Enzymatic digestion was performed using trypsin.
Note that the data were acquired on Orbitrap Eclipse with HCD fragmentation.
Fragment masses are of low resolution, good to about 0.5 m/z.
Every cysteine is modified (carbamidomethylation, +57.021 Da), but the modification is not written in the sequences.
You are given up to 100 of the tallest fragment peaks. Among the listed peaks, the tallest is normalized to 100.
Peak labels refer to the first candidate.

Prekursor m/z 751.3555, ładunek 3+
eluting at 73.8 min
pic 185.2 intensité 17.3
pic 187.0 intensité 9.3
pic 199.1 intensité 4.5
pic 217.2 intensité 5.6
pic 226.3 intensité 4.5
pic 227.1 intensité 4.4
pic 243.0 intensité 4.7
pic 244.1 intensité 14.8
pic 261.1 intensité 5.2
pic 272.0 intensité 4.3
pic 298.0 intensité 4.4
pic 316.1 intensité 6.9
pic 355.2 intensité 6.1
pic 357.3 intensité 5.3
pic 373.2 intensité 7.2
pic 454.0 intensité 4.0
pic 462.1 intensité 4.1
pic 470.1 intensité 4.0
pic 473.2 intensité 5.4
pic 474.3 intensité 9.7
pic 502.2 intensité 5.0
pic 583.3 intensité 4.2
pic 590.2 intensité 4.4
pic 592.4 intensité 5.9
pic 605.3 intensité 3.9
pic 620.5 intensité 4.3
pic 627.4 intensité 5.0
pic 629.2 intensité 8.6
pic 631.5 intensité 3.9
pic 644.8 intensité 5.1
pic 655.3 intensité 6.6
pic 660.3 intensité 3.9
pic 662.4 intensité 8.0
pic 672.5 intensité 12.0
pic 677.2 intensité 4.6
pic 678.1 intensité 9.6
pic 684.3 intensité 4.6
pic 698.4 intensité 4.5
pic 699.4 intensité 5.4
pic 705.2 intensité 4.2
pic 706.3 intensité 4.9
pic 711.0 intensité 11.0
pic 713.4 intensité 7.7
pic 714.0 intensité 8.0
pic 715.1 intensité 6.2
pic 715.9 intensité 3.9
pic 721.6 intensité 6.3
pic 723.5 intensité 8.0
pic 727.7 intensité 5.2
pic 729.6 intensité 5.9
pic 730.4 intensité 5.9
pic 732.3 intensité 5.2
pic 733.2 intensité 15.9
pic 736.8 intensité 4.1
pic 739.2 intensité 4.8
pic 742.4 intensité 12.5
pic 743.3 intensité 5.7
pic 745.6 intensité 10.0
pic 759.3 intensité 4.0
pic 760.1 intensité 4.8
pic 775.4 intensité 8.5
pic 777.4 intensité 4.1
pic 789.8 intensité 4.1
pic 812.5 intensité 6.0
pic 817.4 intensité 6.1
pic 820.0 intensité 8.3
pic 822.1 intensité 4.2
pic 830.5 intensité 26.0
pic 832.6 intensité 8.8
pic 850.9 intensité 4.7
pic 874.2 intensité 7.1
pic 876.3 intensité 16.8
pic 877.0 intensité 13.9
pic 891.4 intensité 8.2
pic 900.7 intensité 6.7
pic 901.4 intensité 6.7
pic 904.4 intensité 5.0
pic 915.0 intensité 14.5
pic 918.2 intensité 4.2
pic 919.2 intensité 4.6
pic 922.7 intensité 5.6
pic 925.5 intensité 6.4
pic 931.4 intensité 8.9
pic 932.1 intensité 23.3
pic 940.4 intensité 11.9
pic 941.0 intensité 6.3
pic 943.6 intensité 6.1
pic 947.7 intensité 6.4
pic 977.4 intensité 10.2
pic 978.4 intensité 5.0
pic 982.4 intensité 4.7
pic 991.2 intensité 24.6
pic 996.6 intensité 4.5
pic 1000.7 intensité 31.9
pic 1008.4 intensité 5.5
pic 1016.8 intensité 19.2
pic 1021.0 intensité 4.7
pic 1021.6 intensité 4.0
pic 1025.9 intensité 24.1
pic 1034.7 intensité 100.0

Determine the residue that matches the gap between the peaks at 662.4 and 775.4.
Subtraction gives 113.0, which matches the residue mass of leucine or isoleucine (L/I) (113.1).

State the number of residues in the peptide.
Its length is 20 residues.

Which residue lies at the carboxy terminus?
It is lysine (K).

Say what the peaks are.
* 185.2 = b2
* 244.1 = a3
* 662.4 = y5
* 723.5 = y12-H2O^2
* 745.6 = prec-H2O^3
* 775.4 = y6
* 876.3 = y15^2
* 931.4 = b17-H2O^2 or y16-H2O^2
* 940.4 = b17^2 or y16^2
* 977.4 = y8
* 978.4 = y8 M+1
* 991.2 = y17^2
* 1034.7 = y18^2

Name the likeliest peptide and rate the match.
ALSTQSNSHSFDSDLECLLK - almost certain

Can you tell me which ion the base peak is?
The signal at m/z 1034.7 corresponds to y18^2, namely the last 18 residues (STQSNSHSFDSDLECLLK), charge 2+.

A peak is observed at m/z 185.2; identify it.
The peak at m/z 185.2 is b2: the first 2 residues (AL), charge 1+.